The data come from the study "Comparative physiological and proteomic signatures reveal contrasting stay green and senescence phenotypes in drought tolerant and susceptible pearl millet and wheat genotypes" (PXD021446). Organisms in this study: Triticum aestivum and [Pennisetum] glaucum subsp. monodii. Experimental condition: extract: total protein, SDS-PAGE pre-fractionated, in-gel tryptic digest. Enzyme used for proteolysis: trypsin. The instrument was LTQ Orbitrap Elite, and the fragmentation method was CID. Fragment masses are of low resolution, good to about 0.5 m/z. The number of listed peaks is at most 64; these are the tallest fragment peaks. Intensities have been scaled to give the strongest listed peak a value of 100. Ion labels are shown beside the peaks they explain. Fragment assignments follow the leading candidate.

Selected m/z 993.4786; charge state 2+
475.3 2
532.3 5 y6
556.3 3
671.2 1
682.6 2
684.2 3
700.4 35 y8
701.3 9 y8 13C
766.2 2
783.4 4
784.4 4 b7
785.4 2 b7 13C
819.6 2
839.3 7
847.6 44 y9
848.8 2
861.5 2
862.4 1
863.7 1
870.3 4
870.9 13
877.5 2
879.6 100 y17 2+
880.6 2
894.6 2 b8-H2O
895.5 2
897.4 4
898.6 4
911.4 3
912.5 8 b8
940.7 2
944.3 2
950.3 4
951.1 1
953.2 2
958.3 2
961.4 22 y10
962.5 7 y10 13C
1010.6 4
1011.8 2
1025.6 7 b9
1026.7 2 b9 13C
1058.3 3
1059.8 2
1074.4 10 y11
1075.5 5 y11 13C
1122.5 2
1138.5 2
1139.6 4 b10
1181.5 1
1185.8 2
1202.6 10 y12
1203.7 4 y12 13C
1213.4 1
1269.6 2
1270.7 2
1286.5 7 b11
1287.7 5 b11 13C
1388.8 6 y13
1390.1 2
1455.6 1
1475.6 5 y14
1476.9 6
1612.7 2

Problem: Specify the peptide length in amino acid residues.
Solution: Residues: 19.

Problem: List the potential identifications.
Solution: LDPGQSWQLNM(ox)PAGTAGAR, confident

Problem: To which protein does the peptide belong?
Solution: Thaumatin-like protein (CFC21_069600, A0A9R1HDJ2, Triticum aestivum), residues 69 to 87; number of other genes with the same peptide: 2.

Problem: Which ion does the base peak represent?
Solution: That peak, m/z 879.6, is y17 2+: the last 17 residues (PGQSWQLNMPAGTAGAR), charge 2+.

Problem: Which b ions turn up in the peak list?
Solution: b7, b8, b9, b10 and b11.

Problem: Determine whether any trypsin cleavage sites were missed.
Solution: No.